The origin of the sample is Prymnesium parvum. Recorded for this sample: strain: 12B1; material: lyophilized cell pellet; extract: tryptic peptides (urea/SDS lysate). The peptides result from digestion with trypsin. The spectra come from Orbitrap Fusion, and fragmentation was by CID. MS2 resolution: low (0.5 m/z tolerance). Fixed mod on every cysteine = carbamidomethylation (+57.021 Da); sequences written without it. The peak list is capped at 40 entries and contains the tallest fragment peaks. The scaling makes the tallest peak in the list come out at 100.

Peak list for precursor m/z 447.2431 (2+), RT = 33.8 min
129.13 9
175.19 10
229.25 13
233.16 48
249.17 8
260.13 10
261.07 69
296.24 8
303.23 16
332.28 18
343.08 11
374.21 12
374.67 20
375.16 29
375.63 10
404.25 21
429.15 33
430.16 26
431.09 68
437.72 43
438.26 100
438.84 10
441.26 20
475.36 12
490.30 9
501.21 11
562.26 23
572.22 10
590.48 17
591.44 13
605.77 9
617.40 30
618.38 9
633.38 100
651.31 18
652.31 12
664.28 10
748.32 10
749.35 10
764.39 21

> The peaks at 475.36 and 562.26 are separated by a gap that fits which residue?
The difference is 86.90, which corresponds to serine (S), residue mass 87.03.

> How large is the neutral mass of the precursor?
892.472 Da, which is the difference m/z − 1.00728 multiplied by 2.

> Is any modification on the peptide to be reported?
No.

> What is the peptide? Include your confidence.
LFASASAAR (0.99)

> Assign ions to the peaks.
175.19 [y1], 229.25 [y2-17 or y5-18^2], 233.16 [a2], 261.07 [b2], 332.28 [b3], 404.25 [y4], 438.26 [parent-18^2], 475.36 [y5], 490.30 [b5], 562.26 [y6], 633.38 [y7]

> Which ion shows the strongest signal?
The ion at m/z 633.38 is y7, corresponding to the last 7 residues (ASASAAR), charge 1+.

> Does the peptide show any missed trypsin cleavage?
No, none.

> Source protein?
Uncharacterized protein (AB1Y20_021191, A0AB34JJX8), residues 96 to 104.

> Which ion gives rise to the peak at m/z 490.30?
The m/z 490.30 peak is b5, meaning the first 5 residues (LFASA), charge 1+.